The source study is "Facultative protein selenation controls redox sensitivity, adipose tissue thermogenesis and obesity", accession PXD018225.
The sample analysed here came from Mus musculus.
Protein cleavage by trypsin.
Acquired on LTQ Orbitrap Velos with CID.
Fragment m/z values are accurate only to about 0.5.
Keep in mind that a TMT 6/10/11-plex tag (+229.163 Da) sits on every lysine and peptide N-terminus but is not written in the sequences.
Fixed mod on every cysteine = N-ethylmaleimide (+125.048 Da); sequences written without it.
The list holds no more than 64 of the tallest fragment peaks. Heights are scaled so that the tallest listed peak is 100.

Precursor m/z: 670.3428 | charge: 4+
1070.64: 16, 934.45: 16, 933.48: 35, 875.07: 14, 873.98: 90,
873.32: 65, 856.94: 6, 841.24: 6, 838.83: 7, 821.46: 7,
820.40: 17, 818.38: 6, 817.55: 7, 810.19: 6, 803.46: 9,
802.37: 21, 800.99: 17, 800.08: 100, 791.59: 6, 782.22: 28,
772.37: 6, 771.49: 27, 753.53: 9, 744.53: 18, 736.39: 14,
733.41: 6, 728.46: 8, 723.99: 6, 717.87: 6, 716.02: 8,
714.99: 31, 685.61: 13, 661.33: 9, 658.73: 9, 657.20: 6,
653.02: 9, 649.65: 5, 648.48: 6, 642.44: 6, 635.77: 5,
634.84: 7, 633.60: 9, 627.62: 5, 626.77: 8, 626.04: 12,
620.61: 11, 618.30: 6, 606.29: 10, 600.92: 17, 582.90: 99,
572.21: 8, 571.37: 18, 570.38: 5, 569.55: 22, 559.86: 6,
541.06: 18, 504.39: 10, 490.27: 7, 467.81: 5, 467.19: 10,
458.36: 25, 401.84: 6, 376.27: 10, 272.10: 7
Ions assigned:
- 800.08: y11²⁺
- 582.90: y12³⁺
- 873.32: y12²⁺
- 933.48: b6
- 714.99: y9²⁺
- 771.49: y10²⁺
- 802.37: b5-H2O
- 600.92: y8²⁺
- 820.40: b5
- 934.45: b6+i
- 626.04: b9²⁺
- 620.61: y13³⁺
- 376.27: y1
- 821.46: b5+i
- 618.30: b3
- 856.94: b12²⁺
- 733.41: b4
Plausible peptides:
  FIQDSIFGLCPHMTEDNK 99%
Molecular formula: C114[13C]8H186N26[15N]2O35S2
Calculated mass: 2677.3286 Da
Precursor mass error: +5.0 ppm
Matched intensity: 47%
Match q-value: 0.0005
Protein: Protein disulfide-isomerase A3 (Pdia3, P27773)
Protein positions: 235-252
Measured neutral mass: 2677.342 Da
Residues the ladder does not order: F1-Q3, P11-H12, M13-N17